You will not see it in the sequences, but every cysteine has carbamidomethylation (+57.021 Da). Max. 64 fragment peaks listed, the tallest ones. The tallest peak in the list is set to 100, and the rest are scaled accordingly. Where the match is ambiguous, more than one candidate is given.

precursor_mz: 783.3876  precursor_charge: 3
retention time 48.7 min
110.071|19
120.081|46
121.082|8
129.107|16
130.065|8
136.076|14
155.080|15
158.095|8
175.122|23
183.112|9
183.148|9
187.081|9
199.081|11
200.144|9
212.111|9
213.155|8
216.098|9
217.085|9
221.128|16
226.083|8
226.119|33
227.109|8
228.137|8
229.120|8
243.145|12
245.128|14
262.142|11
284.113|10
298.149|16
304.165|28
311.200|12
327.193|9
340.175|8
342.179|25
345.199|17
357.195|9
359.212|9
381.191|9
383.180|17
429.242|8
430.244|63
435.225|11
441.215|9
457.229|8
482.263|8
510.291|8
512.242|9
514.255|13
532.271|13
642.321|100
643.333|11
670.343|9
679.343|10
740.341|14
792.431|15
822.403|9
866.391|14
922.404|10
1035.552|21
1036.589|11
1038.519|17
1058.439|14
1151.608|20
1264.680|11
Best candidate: TFQHWDNELAAGSVLFIDER
Posterior probability: 0.90
Other contenders: none in contention
Modified residues: none
Molecular formula: C106H154N28O33
Error: +7.5 ppm
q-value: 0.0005
Protein match: Serpin domain-containing protein (G1U822)
Neutral mass: 2347.141 Da
Assigned peaks: 175.122 y1; 304.165 y2; 532.271 y4; 679.343 y5; 340.175 y5(2+); 792.431 y6; 1035.552 y9; 1058.439 b8; 158.095 y1-NH3; 221.128 a2; 216.098 int(AGS); 110.071 H immonium; 120.081 F immonium

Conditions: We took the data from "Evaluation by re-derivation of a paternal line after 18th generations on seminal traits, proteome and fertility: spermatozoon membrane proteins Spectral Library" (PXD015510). Sample from Oryctolagus cuniculus cuniculus. The study asks whether 18 generations of selection for daily growth in a paternal rabbit line changed seminal traits, seminal plasma and sperm proteome, and fertility, comparing two groups re-derived from vitrified embryos. This dataset is the spectral library for spermatozoon membrane proteins, built from a pool of all membrane samples. The peptides come from proteins digested with trypsin. Acquisition was done on TripleTOF 5600.